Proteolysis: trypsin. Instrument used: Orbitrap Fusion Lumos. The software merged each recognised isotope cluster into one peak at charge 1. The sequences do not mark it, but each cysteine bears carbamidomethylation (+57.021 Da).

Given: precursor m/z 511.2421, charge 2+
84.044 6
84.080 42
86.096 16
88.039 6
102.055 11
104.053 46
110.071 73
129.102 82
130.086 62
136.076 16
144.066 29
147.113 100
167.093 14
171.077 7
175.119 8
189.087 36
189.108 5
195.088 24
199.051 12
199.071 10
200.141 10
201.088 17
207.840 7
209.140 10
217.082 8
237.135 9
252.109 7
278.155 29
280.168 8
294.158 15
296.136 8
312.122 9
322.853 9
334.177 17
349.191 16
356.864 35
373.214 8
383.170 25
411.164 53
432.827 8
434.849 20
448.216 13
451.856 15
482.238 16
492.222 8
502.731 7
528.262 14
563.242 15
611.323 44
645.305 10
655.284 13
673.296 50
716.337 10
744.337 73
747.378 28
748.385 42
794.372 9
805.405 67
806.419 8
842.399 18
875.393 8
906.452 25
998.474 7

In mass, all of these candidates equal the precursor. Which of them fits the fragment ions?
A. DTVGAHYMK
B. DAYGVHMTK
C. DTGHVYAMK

The answer is C.

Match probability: 99%
Labelled peaks: y1 147.113, y2 278.155, y3 349.191, y5 611.323, y6 748.385, y7 805.405, y8 906.452, b2 217.082, b4 411.164, b6 673.296, b7 744.337, y1-H2O 129.102, y1-NH3 130.086, b2-H2O 199.071, b5-H2O 492.222, b6-H2O 655.284, a1 88.039, a2 189.087, a4 383.170, a6 645.305, a7 716.337, p-NH3 2+ 502.731, int. GH-CO 167.093, int. GH 195.088, int. HV-CO 209.140, int. HV 237.135, int. GHV 294.158, int. TGH 296.136, int. VYA 334.177, imm(K-NH3) 84.080, imm(M) 104.053, imm(H) 110.071, imm(Y) 136.076